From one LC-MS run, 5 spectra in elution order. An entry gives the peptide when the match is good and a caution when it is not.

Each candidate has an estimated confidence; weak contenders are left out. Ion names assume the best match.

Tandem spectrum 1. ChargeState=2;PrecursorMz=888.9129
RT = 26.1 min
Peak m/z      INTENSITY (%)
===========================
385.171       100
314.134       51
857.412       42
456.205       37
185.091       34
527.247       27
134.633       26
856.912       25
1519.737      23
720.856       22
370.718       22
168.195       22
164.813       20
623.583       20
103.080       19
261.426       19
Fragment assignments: 185.091 [b2]; 314.134 [b3]; 385.171 [b4]; 456.205 [b5]; 527.247 [b6]; 856.912 [prec-CH4SO^2+]; 857.412 [prec-CH4SO^2+ 13C]
Rank 1: [Delta:H(2)C(2)]-SAEAAAEATKNM[Oxidation]EAGAGR - about even
Precursor neutral mass: 1775.811 Da

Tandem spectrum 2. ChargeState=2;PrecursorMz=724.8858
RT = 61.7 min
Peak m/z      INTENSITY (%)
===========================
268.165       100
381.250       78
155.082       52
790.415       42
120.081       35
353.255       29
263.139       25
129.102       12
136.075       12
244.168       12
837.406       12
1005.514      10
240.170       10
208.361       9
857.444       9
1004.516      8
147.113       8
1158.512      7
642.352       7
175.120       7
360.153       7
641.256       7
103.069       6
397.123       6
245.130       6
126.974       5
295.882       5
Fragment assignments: 147.113 [y1]; 790.415 [y7]; 155.082 [b2]; 268.165 [b3]; 381.250 [b4]; 129.102 [y1-H2O]; 240.170 [a3]; 353.255 [a4]; 120.081 [imm F]
Rank 1: [Delta:H(2)C(2)]-AGLIFMPGTIQM[Oxidation]K - less likely / [Delta:H(2)C(2)]-AGLIFMP[Oxidation]GTIQMK - less likely
The fragments leave the site open.
Precursor neutral mass: 1447.757 Da

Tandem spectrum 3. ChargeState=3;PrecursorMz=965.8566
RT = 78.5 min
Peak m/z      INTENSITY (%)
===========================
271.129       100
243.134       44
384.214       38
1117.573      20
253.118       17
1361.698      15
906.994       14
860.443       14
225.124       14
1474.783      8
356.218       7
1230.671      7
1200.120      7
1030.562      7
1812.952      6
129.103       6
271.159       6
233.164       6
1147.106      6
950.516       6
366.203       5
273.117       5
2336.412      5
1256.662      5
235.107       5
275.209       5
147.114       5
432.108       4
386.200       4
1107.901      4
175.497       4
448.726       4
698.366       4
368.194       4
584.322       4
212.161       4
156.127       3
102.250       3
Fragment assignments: 147.114 [y1]; 275.209 [y2]; 860.443 [y8]; 1030.562 [y10]; 1117.573 [y11]; 1230.671 [y12]; 1361.698 [y13]; 1474.783 [y14]; 906.994 [y17^2+]; 950.516 [y18^2+]; 1200.120 [y24^2+]; 1256.662 [y25^2+]; 271.129 [b2]; 384.214 [b3]; 584.322 [b5]; 698.366 [b7]; 129.103 [y1-H2O]; 253.118 [b2-H2O]; 366.203 [b3-H2O]; 243.134 [a2]; 356.218 [a3]; 273.117 [SGGA internal]; 386.200 [AINS internal]
Rank 1: [Acetyl]-EVILSGGAINSPQLLMLSGIGNADDLKK - highly likely
Theoretical neutral mass: 2894.5423 Da
Bonds covered: 15 of 27
Precursor neutral mass: 2894.548 Da

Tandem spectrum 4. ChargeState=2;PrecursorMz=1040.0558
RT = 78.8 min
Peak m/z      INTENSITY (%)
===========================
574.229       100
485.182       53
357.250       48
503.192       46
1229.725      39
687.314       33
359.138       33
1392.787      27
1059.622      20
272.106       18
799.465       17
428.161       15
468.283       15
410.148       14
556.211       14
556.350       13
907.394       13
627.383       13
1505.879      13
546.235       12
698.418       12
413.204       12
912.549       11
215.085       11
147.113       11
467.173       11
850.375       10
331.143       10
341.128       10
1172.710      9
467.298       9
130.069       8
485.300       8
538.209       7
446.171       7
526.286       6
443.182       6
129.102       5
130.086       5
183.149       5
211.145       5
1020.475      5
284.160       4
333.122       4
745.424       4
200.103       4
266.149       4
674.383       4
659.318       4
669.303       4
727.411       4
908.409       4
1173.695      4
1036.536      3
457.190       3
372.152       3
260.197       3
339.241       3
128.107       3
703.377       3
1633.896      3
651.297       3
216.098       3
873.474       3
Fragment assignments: 147.113 [y1]; 260.197 [y2]; 357.250 [y3]; 556.350 [y5]; 627.383 [y6]; 698.418 [y7]; 799.465 [y8]; 912.549 [y9]; 1059.622 [y10]; 1172.710 [y11]; 1229.725 [y12]; 1392.787 [y13]; 1505.879 [y14]; 215.085 [b2]; 272.106 [b3]; 359.138 [b4]; 446.171 [b5]; 503.192 [b6]; 574.229 [b7]; 687.314 [b8]; 850.375 [b9]; 907.394 [b10]; 1020.475 [b11]; 129.102 [y1-H2O]; 130.086 [y1-NH3]; 339.241 [y3-H2O]; 467.298 [y4-H2O]; 468.283 [y4-NH3]; 341.128 [b4-H2O]; 428.161 [b5-H2O]; 485.182 [b6-H2O]; 669.303 [b8-H2O]; 130.069 [a1]; 331.143 [a4]; 546.235 [a7]; 659.318 [a8]; 183.149 [PL-CO internal]; 200.103 [AQ internal]; 211.145 [PL internal]; 216.098 [SGA internal]
Rank 1: [Delta:H(2)C(2)]-MGGSSGALYGLFLTAAAQPLK - highly likely
Theoretical neutral mass: 2078.0870 Da
Bonds covered: 18 of 20
Precursor neutral mass: 2078.097 Da

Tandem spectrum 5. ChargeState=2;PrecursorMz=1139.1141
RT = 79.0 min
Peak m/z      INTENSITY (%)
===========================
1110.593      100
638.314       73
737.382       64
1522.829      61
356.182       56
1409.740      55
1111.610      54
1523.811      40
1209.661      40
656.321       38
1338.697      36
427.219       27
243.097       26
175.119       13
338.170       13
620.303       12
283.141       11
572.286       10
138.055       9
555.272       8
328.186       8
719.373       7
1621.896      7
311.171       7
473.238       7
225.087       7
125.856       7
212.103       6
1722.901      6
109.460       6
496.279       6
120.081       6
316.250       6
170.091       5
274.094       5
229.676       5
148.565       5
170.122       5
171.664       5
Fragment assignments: 175.119 [y1]; 572.286 [y4]; 1110.593 [y9]; 1209.661 [y10]; 1338.697 [y11]; 1409.740 [y12]; 1522.829 [y13]; 1621.896 [y14]; 243.097 [b2]; 356.182 [b3]; 427.219 [b4]; 555.272 [b5]; 656.321 [b6]; 225.087 [b2-H2O]; 338.170 [b3-H2O]; 638.314 [b6-H2O]; 737.382 [b7-H2O]; 328.186 [a3]; 120.081 [imm F]
Rank 1: [Acetyl]-EALAQTVLAEVPTQLVSYFR - highly likely
Theoretical neutral mass: 2276.2052 Da
Bonds covered: 12 of 19
Precursor neutral mass: 2276.214 Da

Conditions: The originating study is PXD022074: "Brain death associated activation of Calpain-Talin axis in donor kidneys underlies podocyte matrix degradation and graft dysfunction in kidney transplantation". The sample derives from Homo sapiens. The sample: run type: fraction series; material: kidney cortex biopsy, pooled; fraction: gel slice 12. Enzyme used for proteolysis: trypsin. Acquisition was done on Q Exactive HF.